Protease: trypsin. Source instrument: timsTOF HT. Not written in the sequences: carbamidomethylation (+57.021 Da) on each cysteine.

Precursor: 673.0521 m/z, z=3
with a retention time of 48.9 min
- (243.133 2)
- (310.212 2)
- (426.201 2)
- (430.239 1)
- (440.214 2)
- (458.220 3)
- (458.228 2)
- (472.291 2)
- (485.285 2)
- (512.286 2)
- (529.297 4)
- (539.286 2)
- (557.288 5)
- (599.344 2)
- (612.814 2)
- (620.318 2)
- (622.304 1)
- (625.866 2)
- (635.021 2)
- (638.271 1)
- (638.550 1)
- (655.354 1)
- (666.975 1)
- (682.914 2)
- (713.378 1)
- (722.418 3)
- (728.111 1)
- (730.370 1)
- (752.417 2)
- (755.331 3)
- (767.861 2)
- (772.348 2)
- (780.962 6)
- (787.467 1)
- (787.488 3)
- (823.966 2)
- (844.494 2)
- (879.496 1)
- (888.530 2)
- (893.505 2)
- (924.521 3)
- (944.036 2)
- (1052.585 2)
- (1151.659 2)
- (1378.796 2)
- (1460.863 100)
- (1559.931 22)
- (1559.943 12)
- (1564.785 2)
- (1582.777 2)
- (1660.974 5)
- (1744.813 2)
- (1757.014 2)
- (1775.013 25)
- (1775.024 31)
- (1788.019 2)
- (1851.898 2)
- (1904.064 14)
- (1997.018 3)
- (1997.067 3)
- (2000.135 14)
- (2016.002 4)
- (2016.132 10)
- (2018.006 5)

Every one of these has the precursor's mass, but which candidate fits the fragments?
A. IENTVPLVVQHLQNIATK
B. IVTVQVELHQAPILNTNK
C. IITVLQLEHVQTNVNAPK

IENTVPLVVQHLQNIATK, candidate A. Matched b and y fragment ions: 13 for A, 2 for B and 1 for C.

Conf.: secure, 99%
Fragment annotation: 787.467 -> y7, 924.521 -> y8, 1052.585 -> y9, 1151.659 -> y10, 625.866 -> y11^2+, 1460.863 -> y13, 1559.931 -> y14, 1660.974 -> y15, 1775.013 -> y16, 1904.064 -> y17, 243.133 -> b2, 458.228 -> b4, 557.288 -> b5, 529.297 -> y5-NH3, 722.418 -> y13-NH3^2+, 1757.014 -> y16-H2O, 879.496 -> y16-NH3^2+, 440.214 -> b4-H2O, 539.286 -> b5-H2O, 310.212 -> int VPL